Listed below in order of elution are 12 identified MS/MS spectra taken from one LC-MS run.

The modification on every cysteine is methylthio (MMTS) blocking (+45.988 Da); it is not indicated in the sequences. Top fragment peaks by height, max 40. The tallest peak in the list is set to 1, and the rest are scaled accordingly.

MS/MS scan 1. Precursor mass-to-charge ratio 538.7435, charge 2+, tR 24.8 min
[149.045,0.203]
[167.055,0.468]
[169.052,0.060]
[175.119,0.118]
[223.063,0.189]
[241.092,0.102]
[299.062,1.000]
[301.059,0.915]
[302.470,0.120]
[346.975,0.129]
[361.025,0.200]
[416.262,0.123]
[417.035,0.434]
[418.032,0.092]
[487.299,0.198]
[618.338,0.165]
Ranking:
* DNNDMALQR (0.90)
Peak identities: 175.119 y(1), 416.262 y(3), 487.299 y(4), 618.338 y(5)

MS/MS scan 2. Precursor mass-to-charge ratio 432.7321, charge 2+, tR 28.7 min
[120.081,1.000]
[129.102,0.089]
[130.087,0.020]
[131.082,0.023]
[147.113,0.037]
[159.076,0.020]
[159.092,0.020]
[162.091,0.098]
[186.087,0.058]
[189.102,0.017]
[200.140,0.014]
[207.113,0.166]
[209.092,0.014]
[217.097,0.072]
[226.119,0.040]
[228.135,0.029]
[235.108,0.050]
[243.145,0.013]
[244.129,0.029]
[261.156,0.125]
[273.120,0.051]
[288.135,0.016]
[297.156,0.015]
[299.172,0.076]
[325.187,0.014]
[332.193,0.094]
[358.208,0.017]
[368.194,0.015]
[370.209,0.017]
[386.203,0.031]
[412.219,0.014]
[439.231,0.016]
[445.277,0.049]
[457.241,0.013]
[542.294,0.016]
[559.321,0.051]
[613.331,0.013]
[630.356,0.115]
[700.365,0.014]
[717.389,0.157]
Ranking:
* FSANLANK (0.99)
Peak identities: 147.113 y(1), 261.156 y(2), 332.193 y(3), 445.277 y(4), 559.321 y(5), 630.356 y(6), 717.389 y(7), 235.108 b(2), 129.102 y(1)-H2O, 130.087 y(1)-NH3, 243.145 y(2)-H2O, 244.129 y(2)-NH3, 542.294 y(5)-NH3, 613.331 y(6)-NH3, 700.365 y(7)-NH3, 217.097 b(2)-H2O, 288.135 b(3)-H2O, 207.113 a(2), 131.082 internal SA-CO, 159.076 internal SA, 186.087 internal AN, 200.140 internal NL-CO, 228.135 internal NL, 273.120 internal SAN, 299.172 internal ANL, 370.209 internal ANLA, 386.203 internal SANL, 120.081 F immonium

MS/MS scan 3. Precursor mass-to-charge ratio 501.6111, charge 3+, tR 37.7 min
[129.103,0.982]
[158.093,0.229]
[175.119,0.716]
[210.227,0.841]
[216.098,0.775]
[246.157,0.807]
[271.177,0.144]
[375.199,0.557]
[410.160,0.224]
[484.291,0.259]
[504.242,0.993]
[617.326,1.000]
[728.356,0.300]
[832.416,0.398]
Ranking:
* LKSQLTSQLEEAR (0.95)
Peak identities: 175.119 y(1), 246.157 y(2), 375.199 y(3), 504.242 y(4), 617.326 y(5), 832.416 y(7), 158.093 y(1)-NH3, 728.356 y(6)-NH3, 216.098 internal SQ

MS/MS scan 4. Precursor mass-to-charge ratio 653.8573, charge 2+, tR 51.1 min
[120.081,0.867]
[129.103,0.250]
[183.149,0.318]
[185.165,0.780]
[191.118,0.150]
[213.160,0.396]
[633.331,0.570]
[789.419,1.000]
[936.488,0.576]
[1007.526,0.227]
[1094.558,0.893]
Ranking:
* VLSAFGVSNTVGR (0.90)
Peak identities: 633.331 y(6), 789.419 y(8), 936.488 y(9), 1007.526 y(10), 1094.558 y(11), 213.160 b(2), 185.165 a(2), 120.081 F immonium

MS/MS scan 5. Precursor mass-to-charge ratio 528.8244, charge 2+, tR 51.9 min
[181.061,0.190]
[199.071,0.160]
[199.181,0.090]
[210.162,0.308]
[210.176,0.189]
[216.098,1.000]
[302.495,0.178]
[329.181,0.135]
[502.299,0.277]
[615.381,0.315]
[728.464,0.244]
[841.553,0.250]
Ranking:
* SQIILGNLAK (0.90)
Peak identities: 502.299 y(5), 615.381 y(6), 728.464 y(7), 841.553 y(8), 216.098 b(2), 329.181 b(3), 199.071 b(2)-NH3

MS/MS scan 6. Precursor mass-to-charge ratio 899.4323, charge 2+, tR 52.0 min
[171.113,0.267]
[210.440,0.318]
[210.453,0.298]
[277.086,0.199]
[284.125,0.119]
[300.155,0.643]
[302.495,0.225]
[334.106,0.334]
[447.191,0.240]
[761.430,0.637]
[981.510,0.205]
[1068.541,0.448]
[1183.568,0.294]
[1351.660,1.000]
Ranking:
* LGEM(+15.99)PADSGYPAYLAAR (0.90)
Peak identities: 761.430 y(7), 981.510 y(9), 1068.541 y(10), 1183.568 y(11), 1351.660 y(13), 171.113 b(2), 300.155 b(3), 447.191 b(4), 277.086 internal EM(+15.99), 284.125 internal PAD, 334.106 internal GEM(+15.99)

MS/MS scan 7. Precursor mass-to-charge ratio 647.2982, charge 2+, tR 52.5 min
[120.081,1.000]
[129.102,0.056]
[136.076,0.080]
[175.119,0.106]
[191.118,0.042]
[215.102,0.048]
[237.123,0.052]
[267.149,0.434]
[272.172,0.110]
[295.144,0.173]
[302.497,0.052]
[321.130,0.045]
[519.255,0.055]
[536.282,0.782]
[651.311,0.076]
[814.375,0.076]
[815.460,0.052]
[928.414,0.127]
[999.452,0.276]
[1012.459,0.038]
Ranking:
* FFANYDPYTR (0.99)
Peak identities: 175.119 y(1), 536.282 y(4), 651.311 y(5), 814.375 y(6), 928.414 y(7), 999.452 y(8), 295.144 b(2), 519.255 y(4)-NH3, 267.149 a(2), 120.081 F immonium, 136.076 Y immonium

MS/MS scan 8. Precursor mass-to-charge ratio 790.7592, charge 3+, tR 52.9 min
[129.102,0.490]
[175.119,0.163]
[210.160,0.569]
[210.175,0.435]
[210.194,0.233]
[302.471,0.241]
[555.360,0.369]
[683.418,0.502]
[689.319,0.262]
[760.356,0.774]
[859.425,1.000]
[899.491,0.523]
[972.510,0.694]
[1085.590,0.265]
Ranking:
* RATLLQSEKEELLVANEAAER (0.90)
Peak identities: 175.119 y(1), 689.319 y(6), 760.356 y(7), 859.425 y(8), 972.510 y(9), 1085.590 y(10), 555.360 b(5), 683.418 b(6), 899.491 b(8)

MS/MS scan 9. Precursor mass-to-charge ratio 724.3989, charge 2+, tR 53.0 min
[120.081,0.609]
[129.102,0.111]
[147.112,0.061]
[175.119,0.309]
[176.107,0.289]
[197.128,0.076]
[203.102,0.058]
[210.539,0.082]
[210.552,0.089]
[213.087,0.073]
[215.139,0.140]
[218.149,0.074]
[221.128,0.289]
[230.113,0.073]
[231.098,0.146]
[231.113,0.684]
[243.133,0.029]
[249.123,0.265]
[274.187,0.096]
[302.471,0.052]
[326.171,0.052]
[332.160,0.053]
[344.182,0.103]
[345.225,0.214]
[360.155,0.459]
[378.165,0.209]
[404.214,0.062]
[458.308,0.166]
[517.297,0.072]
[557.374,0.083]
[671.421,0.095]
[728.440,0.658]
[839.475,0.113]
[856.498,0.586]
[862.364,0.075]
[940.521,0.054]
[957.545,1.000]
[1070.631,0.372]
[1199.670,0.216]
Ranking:
* FTELTQGNVIAVR (0.99)
Peak identities: 175.119 y(1), 274.187 y(2), 345.225 y(3), 458.308 y(4), 557.374 y(5), 671.421 y(6), 728.440 y(7), 856.498 y(8), 957.545 y(9), 1070.631 y(10), 1199.670 y(11), 249.123 b(2), 378.165 b(3), 839.475 y(8)-NH3, 940.521 y(9)-NH3, 231.113 b(2)-H2O, 360.155 b(3)-H2O, 221.128 a(2), 197.128 internal LT-H2O, 203.102 internal TE-CO, 213.087 internal TE-H2O, 215.139 internal LT, 230.113 internal TQ, 231.098 internal TE, 243.133 internal EL, 326.171 internal TEL-H2O, 344.182 internal TEL, 120.081 F immonium

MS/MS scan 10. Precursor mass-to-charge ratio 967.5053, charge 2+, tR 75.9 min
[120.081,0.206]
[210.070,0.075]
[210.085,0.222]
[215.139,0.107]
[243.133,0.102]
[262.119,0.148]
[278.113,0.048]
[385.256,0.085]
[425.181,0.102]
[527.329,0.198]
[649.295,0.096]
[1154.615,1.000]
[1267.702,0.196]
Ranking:
* ELFNYLPLSNTDAAPIR (0.90)
Peak identities: 385.256 y(3), 527.329 y(5), 1154.615 y(11), 1267.702 y(12), 243.133 b(2), 649.295 b(5)-H2O, 215.139 a(2), 262.119 internal FN, 278.113 internal NY, 425.181 internal FNY, 120.081 F immonium

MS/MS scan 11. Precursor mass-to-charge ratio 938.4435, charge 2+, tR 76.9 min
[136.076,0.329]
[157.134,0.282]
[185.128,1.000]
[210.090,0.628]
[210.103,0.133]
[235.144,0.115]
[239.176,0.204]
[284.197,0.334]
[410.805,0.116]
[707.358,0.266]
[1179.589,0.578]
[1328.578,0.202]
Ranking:
* IAVYTCPFDLTQTETK (0.90)
Peak identities: 707.358 y(6), 1179.589 y(10), 1328.578 y(11), 185.128 b(2), 284.197 b(3), 157.134 a(2), 136.076 Y immonium

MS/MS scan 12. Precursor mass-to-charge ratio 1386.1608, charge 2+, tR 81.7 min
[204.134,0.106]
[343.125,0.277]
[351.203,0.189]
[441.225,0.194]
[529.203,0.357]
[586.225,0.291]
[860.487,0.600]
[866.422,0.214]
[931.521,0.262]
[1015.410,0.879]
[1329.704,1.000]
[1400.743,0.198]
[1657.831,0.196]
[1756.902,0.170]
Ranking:
* (+42.01)-ADNWGSENVVADAAPATEAPEVALFGK (0.90)
Peak identities: 204.134 y(2), 351.203 y(3), 860.487 y(8), 931.521 y(9), 1329.704 y(13), 1400.743 y(14), 1657.831 y(17), 1756.902 y(18), 343.125 b(3), 529.203 b(4), 586.225 b(5), 1015.410 b(9)

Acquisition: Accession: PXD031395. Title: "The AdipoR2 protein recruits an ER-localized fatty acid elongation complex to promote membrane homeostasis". The study's record names Caenorhabditis elegans and Homo sapiens. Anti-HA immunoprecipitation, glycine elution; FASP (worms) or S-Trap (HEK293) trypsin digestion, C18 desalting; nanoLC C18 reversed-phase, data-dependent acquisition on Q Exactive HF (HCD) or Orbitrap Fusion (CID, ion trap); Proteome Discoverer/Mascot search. Sample details: material: whole worms; genotype: HA::PAQR-2 (endogenous tag); extract: anti-HA immunoprecipitate; method: Q Exactive HF, HCD. Digestion of the proteins employed trypsin. Acquired with HCD fragmentation.